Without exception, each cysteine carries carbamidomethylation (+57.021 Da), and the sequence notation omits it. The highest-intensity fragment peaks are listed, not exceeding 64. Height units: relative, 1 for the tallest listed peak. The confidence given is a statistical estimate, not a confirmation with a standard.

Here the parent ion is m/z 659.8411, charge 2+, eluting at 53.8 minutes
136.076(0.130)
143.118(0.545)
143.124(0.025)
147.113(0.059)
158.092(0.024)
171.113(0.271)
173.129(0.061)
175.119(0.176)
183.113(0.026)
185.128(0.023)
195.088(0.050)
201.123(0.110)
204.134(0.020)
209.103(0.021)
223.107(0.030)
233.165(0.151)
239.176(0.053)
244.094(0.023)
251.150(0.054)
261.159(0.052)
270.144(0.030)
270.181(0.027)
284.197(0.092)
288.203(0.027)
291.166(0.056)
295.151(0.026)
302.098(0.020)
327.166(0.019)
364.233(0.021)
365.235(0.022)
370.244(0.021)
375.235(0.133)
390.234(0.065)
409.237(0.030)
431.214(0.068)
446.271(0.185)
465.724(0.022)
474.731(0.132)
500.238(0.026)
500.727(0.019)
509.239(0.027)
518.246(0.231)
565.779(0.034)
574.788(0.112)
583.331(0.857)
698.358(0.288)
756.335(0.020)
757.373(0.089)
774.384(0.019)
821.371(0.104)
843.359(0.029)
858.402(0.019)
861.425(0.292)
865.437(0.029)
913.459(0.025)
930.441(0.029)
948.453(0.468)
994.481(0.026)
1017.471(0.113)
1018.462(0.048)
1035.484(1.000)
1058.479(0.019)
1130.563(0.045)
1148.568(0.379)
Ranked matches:
  GILSSYDHASIR, firm
Mods: none; Elemental formula: C57H91N17O19; Theoretical neutral mass: 1317.6677 Da; Error: -0.1 ppm; Matched intensity: 82%; Cleavages seen: 10 of 11; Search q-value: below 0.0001
Labelled peaks:
immonium Y: 136.076
a2: 143.118
y1-NH3: 158.092
b2: 171.113
internal-LS-CO: 173.129
y1: 175.119
internal-LS-H2O: 183.113
internal-LS: 201.123
internal-HA: 209.103
b3: 284.197
y2: 288.203
y3: 375.235
y7 2+: 431.214
y4: 446.271
y8-H2O 2+: 465.724
y8 2+: 474.731
y9-H2O 2+: 509.239
y9 2+: 518.246
y10-H2O 2+: 565.779
y10 2+: 574.788
y5: 583.331
y6: 698.358
y7: 861.425
y8-H2O: 930.441
y8: 948.453
y9-H2O: 1017.471
y9-NH3: 1018.462
y9: 1035.484
y10-H2O: 1130.563
y10: 1148.568

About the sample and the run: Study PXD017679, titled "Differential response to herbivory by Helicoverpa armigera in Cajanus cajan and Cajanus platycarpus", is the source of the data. The sample analysed here came from Cajanus cajan. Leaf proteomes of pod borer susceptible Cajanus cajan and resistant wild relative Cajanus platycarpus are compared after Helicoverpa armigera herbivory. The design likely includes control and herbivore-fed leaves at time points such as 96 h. Recorded for this sample: material: leaf. Proteolysis was carried out with trypsin. The instrument used was Q Exactive HF.